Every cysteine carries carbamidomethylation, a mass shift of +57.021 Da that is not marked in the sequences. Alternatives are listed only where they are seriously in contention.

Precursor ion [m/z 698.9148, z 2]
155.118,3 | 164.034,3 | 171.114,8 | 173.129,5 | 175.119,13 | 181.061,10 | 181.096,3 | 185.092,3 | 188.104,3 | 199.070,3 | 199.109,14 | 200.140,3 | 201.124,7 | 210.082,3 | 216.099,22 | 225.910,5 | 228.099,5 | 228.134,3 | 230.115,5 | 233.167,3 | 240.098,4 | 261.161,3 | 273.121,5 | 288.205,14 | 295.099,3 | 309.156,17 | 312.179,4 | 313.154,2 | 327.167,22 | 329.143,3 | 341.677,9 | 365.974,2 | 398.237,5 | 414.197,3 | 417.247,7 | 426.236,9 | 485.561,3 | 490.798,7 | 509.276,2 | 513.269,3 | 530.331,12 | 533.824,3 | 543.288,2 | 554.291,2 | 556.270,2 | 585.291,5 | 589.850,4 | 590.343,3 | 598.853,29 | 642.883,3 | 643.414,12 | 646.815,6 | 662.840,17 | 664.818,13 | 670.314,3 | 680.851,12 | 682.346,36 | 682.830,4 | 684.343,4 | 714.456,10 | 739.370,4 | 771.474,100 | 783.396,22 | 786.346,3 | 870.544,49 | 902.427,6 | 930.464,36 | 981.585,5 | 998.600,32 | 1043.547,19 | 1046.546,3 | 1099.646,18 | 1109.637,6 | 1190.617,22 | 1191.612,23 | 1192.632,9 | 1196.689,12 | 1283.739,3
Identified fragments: y1 +R = 175.12 | y2 +L = 288.21 | y3 +E = 417.25 | y4 +L = 530.33 | y5 +I = 643.41 | y6 +A = 714.46 | y7 +G = 771.47 | y8 +V = 870.54 | y9 +Q = 998.60 | y10 +T = 1099.65 | y11^2 +P = 598.85 | y12 +S = 1283.74 | b2 +LS = 201.12 | y9-NH3 = 981.59 | y9-H2O^2 = 490.80 | y11-H2O^2 = 589.85 | y11-NH3^2 = 590.34 | b5-H2O = 509.28 | a2 = 173.13 | internal PT-CO = 171.11 | internal PT-H2O = 181.10 | internal SP = 185.09 | internal PT = 199.11 | internal QV-CO = 200.14 | internal QV = 228.13 | internal TQ = 230.12 | internal PTQ-H2O = 309.16 | internal PTQ = 327.17 | internal SPTQ = 414.20 | internal PTQV = 426.24 | internal PTQVGA = 554.29
Top candidate: LSPTQVGAILELR - 99%
Elemental formula: C62H109N17O19 | Calculated monoisotopic mass: 1395.8086 Da | Error: +4.6 ppm | Matched intensity: 53% | Backbone bonds with an ion: 12 of 12 | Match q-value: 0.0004 | Order not fixed by the main ion series: none

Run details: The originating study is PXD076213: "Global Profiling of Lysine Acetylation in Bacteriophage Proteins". Cleaved with trypsin. Instrument: Q Exactive HF, HCD.